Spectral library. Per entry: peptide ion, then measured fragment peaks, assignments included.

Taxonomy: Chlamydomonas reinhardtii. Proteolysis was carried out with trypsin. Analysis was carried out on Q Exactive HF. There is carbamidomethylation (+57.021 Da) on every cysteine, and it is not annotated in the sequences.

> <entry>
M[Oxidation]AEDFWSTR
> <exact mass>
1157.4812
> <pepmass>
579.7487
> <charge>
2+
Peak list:
'940.418' '100' = y7
'1021.440' '99'
'811.374' '87' = y6
'696.346' '79' = y5
'549.281' '42' = y4
'542.908' '37'
'210.026' '31'
'1011.450' '31' = y8
'830.452' '18'
'363.201' '18' = y3
'526.865' '17'
'922.395' '15' = y7-H2O
'444.244' '14'
'544.878' '13'
'191.085' '11' = a2
'361.126' '11'
'175.120' '10' = y1
'129.102' '10'
'178.053' '9'
'524.889' '9'
'562.890' '7'
'561.236' '7'
'460.196' '7'
'219.080' '6' = b2
'304.791' '6'
'691.334' '6'
'120.081' '5' = immonium F
'379.135' '5'
'572.353' '5'
'511.223' '5'
'481.251' '5'
'538.741' '4'
'127.087' '4'
'147.113' '4'
'284.125' '4' = b3-CH4SO
'110.072' '4'
'136.076' '4'
'542.248' '4'
'239.094' '4'
'436.222' '4'
'201.124' '3'
'546.844' '3'
'333.130' '3'
'437.719' '3'
'348.119' '3' = b3
'359.027' '3'
'159.092' '3' = immonium W
'155.082' '3' = b2-CH4SO
'158.092' '3' = y1-NH3
'316.105' '3'
'293.136' '3'
'367.086' '3'
'167.056' '2'
'276.167' '2' = y2
'314.134' '2'
'299.062' '2'
'130.086' '2'
'318.180' '2'
'123.080' '2'
'356.069' '2'
'326.580' '2'
'309.129' '2'
'274.117' '2' = internal-WS
'305.228' '2'
//
Confidence in the match: 99%

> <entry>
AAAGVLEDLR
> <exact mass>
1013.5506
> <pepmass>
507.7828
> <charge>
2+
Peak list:
'801.447' '100' = y7
'645.358' '96' = y5
'872.482' '80' = y8
'288.203' '41' = y2
'900.408' '25'
'532.272' '22' = y4
'744.426' '21' = y6
'271.156' '16'
'542.299' '11'
'883.390' '10'
'143.082' '10' = b2
'210.025' '9'
'489.270' '9'
'403.230' '8' = y3
'786.360' '8'
'175.119' '8' = y1
'395.228' '8'
'657.326' '6'
'129.103' '6'
'359.119' '6'
'358.160' '6' = internal-LED
'228.135' '6'
'248.161' '6'
'115.087' '5' = a2
'120.081' '5'
'628.331' '4' = y5-NH3
'491.263' '4'
'580.283' '4'
'342.215' '4'
'544.873' '3'
'299.172' '3' = internal-AAGV
'420.994' '3'
'147.113' '3'
'178.053' '3'
'244.092' '3'
'490.880' '3'
'200.103' '3' = internal-AAG
'243.145' '3'
'136.076' '2'
'524.878' '2'
'214.119' '2' = b3
'197.129' '2'
'169.099' '2'
'515.254' '2'
'392.148' '2'
'183.114' '2'
'542.892' '2'
'268.166' '2'
'143.118' '2'
'245.077' '2' = internal-ED
'130.087' '2'
'158.092' '1' = y1-NH3
'526.870' '1'
'228.098' '1'
'200.140' '1'
'418.996' '1'
'123.081' '1'
'235.108' '1'
'226.118' '1'
'325.187' '1'
'157.133' '1'
'263.103' '1'
'266.187' '1'
'444.228' '1'
//
Confidence in the match: 99%

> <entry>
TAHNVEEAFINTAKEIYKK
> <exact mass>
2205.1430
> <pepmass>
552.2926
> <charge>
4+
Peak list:
'820.422' '100'
'741.368' '47'
'933.498' '33'
'480.940' '31'
'523.264' '28' = b5
'1094.611' '24' = y9
'482.923' '20'
'295.152' '16'
'521.278' '15'
'723.356' '15'
'652.301' '15' = b6
'498.950' '14'
'210.025' '14'
'484.902' '12'
'677.887' '12' = y11²⁺
'634.354' '12'
'424.193' '11' = b4
'570.301' '11'
'365.199' '10'
'495.259' '10'
'120.081' '10' = immonium F
'307.145' '9'
'526.274' '9'
'143.118' '9'
'517.320' '8'
'627.322' '8'
'635.849' '7'
'381.189' '7'
'604.358' '7' = y10²⁺
'239.090' '7'
'171.113' '7'
'175.119' '6'
'464.918' '6'
'280.201' '6'
'129.102' '6' = y1-H2O
'462.938' '6'
'178.053' '6'
'233.164' '5'
'123.081' '5'
'542.858' '4'
'539.302' '4' = y9-NH3²⁺
'248.137' '4'
'136.076' '4' = immonium Y
'544.274' '4'
'281.136' '4'
'355.070' '4'
'407.244' '4'
'438.272' '4' = y3
'367.168' '3'
'351.179' '3'
'365.152' '3'
'322.188' '3'
'508.206' '3'
'110.072' '3' = immonium H
'102.055' '3' = immonium E
'147.113' '3' = y1
'454.187' '3'
'433.261' '2'
'310.148' '2' = b3
'401.211' '2'
'211.094' '2'
'420.233' '2'
'398.205' '2'
'323.144' '2'
//
Confidence in the match: 99%

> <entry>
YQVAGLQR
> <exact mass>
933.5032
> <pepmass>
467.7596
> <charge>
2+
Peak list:
'643.387' '100' = y6
'544.322' '42' = y5
'754.421' '25' = y7-NH3
'136.076' '22' = immonium Y
'567.283' '16'
'210.025' '14'
'486.881' '14'
'175.119' '13' = y1
'632.336' '12' = b6
'731.406' '11'
'173.129' '11'
'274.187' '10'
'292.129' '10' = b2
'473.281' '10' = y4
'129.102' '9'
'181.097' '9'
'561.304' '7'
'201.124' '6'
'735.356' '5'
'178.053' '5'
'286.152' '5' = y2-NH3
'450.252' '5'
'147.113' '4'
'459.248' '4' = p-NH3²⁺
'120.081' '4'
'110.072' '4'
'547.299' '4'
'130.087' '3'
'368.255' '3'
'197.129' '3'
'419.229' '3'
'411.187' '3'
'486.251' '3'
'484.901' '3'
'158.093' '3' = y1-NH3
'155.082' '3'
'441.684' '2'
'275.103' '2' = b2-NH3
'382.212' '2'
'102.055' '2'
'428.212' '2'
'160.043' '2'
'269.126' '2'
'125.071' '2'
'422.239' '2'
'376.204' '2'
'392.184' '2'
'171.113' '2' = internal-VA
'413.209' '2'
'389.123' '2'
'373.171' '2'
'354.172' '2'
'379.189' '1'
'325.185' '1'
'272.175' '1'
'167.081' '1'
'319.156' '1'
'310.175' '1'
'169.097' '1'
'178.098' '1'
'283.139' '1'
'107.061' '1'
'116.071' '1'
'146.071' '1'
//
Confidence in the match: 99%

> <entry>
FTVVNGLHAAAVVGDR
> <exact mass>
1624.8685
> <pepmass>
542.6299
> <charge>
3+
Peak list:
'523.895' '100'
'524.882' '62'
'869.514' '60'
'895.480' '36' = y9
'560.907' '34'
'643.412' '33'
'758.410' '32' = y8
'526.872' '24'
'687.377' '20' = y7
'559.918' '19'
'772.453' '15'
'210.025' '12'
'530.330' '10'
'448.242' '10' = y9²⁺
'544.867' '9'
'435.257' '8'
'120.081' '6' = immonium F
'175.120' '6' = y1
'700.351' '5'
'446.238' '5' = y4
'507.869' '4'
'340.186' '4'
'176.107' '4'
'227.103' '4'
'233.079' '4'
'616.336' '4' = y6
'702.415' '3'
'231.113' '3' = b2-H2O
'199.109' '3'
'221.128' '3' = a2
'639.858' '3' = y13²⁺
'459.245' '2'
'178.053' '2'
'187.144' '2'
'417.247' '2'
'129.102' '2'
'455.258' '2'
'215.140' '2'
'353.195' '2'
'397.172' '2'
'123.081' '2'
'136.076' '2'
'110.072' '2' = immonium H
'483.254' '2'
'304.777' '2'
'482.076' '2'
'330.185' '2' = b3-H2O
'193.097' '1'
'173.129' '1'
'407.172' '1'
'355.154' '1'
'333.130' '1'
'271.141' '1' = internal-VNG
'286.138' '1'
'377.876' '1'
'249.124' '1' = b2
'385.213' '1'
'174.055' '1'
'322.185' '1'
'370.211' '1' = internal-VVNG
'201.123' '1'
'311.230' '1'
'137.096' '1'
//
Confidence in the match: 99%